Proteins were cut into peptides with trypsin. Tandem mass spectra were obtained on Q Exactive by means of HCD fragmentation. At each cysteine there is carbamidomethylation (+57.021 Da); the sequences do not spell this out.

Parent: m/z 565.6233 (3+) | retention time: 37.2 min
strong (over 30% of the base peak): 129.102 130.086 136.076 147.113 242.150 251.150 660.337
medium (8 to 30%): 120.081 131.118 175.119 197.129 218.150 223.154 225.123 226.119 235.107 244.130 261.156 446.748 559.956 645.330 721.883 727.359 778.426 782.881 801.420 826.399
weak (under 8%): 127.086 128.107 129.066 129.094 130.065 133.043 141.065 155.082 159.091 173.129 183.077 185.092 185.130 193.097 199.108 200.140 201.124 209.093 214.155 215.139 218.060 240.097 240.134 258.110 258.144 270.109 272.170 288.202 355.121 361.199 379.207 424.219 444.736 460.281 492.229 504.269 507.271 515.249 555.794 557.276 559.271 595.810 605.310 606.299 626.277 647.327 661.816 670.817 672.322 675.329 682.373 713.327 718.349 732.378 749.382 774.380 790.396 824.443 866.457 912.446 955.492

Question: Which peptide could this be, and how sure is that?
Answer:
#1 LQLEQEKLSSDYNK [very strong, 99%]

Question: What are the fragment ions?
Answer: y1-H2O+ = 129.102, y1-NH3+ = 130.086, immonium Y = 136.076, y1+ = 147.113, a2+ = 214.155, b2-NH3+ = 225.123, b2+ = 242.150, y2-NH3+ = 244.130, y2+ = 261.156, y3+ = 424.219, internal-EQEK = 515.249, y10++ = 606.299, y5+ = 626.277, y11-H2O++ = 661.816, y11++ = 670.817, y12-H2O++ = 718.349, y12++ = 727.359, y13-NH3++ = 782.881, y7+ = 826.399